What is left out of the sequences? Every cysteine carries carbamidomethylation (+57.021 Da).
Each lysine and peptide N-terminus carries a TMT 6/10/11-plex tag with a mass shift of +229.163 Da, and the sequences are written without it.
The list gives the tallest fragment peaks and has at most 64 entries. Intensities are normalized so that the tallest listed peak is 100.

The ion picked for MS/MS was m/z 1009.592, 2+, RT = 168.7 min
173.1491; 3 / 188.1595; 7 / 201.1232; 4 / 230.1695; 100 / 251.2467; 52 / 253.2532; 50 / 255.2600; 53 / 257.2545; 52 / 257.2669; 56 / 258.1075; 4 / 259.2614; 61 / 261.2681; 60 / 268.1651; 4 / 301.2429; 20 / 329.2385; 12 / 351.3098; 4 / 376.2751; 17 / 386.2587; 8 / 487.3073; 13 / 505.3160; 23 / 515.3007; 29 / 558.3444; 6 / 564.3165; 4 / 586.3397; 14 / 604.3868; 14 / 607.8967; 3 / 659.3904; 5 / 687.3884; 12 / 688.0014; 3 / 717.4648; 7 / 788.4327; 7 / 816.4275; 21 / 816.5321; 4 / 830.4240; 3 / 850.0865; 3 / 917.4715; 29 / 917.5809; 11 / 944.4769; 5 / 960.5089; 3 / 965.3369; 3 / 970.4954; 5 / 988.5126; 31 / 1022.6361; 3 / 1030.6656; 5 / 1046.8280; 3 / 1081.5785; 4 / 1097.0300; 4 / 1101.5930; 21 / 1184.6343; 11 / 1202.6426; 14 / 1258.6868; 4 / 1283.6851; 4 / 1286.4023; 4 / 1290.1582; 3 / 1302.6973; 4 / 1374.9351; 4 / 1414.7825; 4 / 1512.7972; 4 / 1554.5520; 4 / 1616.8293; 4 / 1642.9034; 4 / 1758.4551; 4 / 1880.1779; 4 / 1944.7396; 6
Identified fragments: {"376.2751": "y1 +K", "505.3160": "y2 +E", "604.3868": "y3 +V", "717.4648": "y4 +L", "816.5321": "y5 +V", "917.5809": "y6 +T", "1030.6656": "y7 +L", "329.2385": "b1 +V", "386.2587": "b2 +G", "515.3007": "b3 +E", "586.3397": "b4 +A", "687.3884": "b5 +T", "816.4275": "b6 +E", "917.4715": "b7 +T", "988.5126": "b8 +A", "1101.5930": "b9 +L", "1202.6426": "b10 +T", "1414.7825": "b12 +VL", "1642.9034": "b14 +VE", "970.4954": "b8-H2O", "1184.6343": "b10-H2O", "1283.6851": "b11-H2O", "301.2429": "a1", "487.3073": "a3", "558.3444": "a4", "659.3904": "a5", "788.4327": "a6", "258.1075": "internal GEA", "230.1695": "cleaved tag"}
Best match: VGEATETALTVLVEK
Match confidence: very strong
Modified residues: only the fixed ones
Chemical formula: C84[13C]8H158N18[15N]2O29
Share of listed intensity explained: 48%
Cleavages seen: 14 of 14
From protein: Calcium-transporting ATPase (MGAL_10B034809, A0A8B6G4E0)
Location: 437-451
Protein's organism: Mytilus galloprovincialis
Residues the ladder does not order: none

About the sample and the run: This sample is of Mytilus galloprovincialis origin. Sample conditions: material: oocytes; multiplexed conditions: seawater control, DMSO 1.5 M, ethylene glycol 1.5 M, each cryoprotectant with flash freezing or monitored slow freezing; fraction: 5. Proteins were proteolysed with trypsin. Acquired on LTQ Orbitrap Elite.